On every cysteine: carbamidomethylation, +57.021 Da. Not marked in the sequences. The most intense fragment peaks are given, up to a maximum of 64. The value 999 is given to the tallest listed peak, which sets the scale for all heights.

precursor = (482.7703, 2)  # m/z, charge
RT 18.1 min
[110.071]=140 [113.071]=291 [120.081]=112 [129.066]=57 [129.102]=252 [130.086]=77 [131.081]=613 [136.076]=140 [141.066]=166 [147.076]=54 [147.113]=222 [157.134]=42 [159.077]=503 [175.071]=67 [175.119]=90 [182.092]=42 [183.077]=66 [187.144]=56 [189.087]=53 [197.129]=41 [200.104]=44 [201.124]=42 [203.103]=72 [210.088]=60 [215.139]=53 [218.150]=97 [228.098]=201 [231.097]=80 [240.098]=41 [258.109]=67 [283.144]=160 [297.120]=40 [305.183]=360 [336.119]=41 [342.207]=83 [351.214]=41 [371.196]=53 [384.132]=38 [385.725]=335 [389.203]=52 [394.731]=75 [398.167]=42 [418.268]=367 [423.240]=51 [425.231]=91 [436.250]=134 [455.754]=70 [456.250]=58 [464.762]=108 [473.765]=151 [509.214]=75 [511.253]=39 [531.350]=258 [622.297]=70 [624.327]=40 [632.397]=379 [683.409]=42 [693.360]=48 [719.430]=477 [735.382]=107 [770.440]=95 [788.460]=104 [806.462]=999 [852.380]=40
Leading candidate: GTSSTILSAK
Probability correct: 99%
Elemental formula: C40H73N11O16
Calculated mass: 963.5237 Da
Precursor mass error: +2.5 ppm
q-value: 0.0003
Source protein: Large ribosomal subunit protein mL37 (Mrpl37, Q921S7)
Species: Mus musculus
Neutral mass: 963.526 Da
Marked peaks: 147.113 -> y1 +K, 218.150 -> y2 +A, 305.183 -> y3 +S, 418.268 -> y4 +L, 531.350 -> y5 +I, 632.397 -> y6 +T, 719.430 -> y7 +S, 806.462 -> y8 +S, 159.077 -> b2 +GT, 129.102 -> y1-H2O, 130.086 -> y1-NH3, 201.124 -> y2-NH3, 351.214 -> y7-H2O^2, 394.731 -> y8-H2O^2, 141.066 -> b2-H2O, 228.098 -> b3-H2O, 131.081 -> a2, 473.765 -> p-H2O^2, 147.076 -> internal SS-CO, 175.071 -> internal SS, 187.144 -> internal TI-CO, 189.087 -> internal TS, 197.129 -> internal TI-H2O, 215.139 -> internal TI, 389.203 -> internal SSTI

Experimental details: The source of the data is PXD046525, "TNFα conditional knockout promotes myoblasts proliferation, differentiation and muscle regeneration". Organism of origin: Mus musculus. The study asks how loss of TNFα in muscle affects myoblast differentiation and which proteins in the TNFα pathway change. Primary myoblasts from floxed control and TNFα conditional knockout mice were differentiated for 2 days, and their nuclear and cytoplasmic proteins were profiled separately. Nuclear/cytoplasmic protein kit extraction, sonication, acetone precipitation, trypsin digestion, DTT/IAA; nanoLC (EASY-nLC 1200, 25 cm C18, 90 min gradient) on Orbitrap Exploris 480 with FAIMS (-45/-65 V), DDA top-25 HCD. The sample: material: primary myoblasts; genotype: floxed control (Tnf flox); time: 2 days differentiation; extract: cytoplasmic protein fraction. Digestion enzyme: trypsin. The fragmentation method was HCD, and the measurements were made on Orbitrap Exploris 480.